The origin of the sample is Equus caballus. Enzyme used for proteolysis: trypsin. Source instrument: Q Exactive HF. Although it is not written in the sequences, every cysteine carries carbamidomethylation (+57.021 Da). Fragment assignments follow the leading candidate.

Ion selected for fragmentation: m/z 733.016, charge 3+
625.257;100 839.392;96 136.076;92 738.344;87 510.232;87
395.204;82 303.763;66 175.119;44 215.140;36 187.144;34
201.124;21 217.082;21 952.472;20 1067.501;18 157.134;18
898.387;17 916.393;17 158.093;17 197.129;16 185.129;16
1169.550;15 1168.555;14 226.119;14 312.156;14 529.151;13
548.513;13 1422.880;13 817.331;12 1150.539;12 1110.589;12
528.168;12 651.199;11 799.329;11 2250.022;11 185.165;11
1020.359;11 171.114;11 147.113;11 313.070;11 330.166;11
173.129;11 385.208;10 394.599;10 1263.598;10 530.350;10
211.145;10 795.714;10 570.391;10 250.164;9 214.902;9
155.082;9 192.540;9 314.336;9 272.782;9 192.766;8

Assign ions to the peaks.
- 136.076: Imm-Y
- 158.093: y1-NH3
- 173.129: int. SL-CO
- 175.119: y1
- 187.144: int. IT-CO
- 197.129: int. IT-H2O
- 201.124: int. SL
- 215.140: int. IT
- 217.082: int. TD
- 312.156: int. ITD-H2O
- 330.166: int. ITD
- 395.204: y3
- 510.232: y4
- 528.168: b6-H2O
- 529.151: b6-NH3
- 625.257: y5
- 738.344: y6
- 799.329: b9-H2O
- 817.331: b9
- 839.392: y7
- 898.387: b10-H2O
- 916.393: b10
- 952.472: y8
- 1067.501: y9
- 1150.539: y10-H2O
- 1168.555: y10
- 1169.550: y10 M+1

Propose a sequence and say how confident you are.
GGSDNDASLVITDLTLDDYGR
Estimated probability: 0.99

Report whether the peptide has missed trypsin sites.
Count: 0.

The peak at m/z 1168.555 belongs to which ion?
m/z 1168.555 is labelled y10, which refers to the last 10 residues (TDLTLDDYGR), charge 1+.

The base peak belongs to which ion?
m/z 625.257 is due to y5, that is, the last 5 residues (DDYGR), charge 1+.

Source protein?
Hyaluronan and proteoglycan link protein 1 (HAPLN1, Q28381), residues 116 to 136.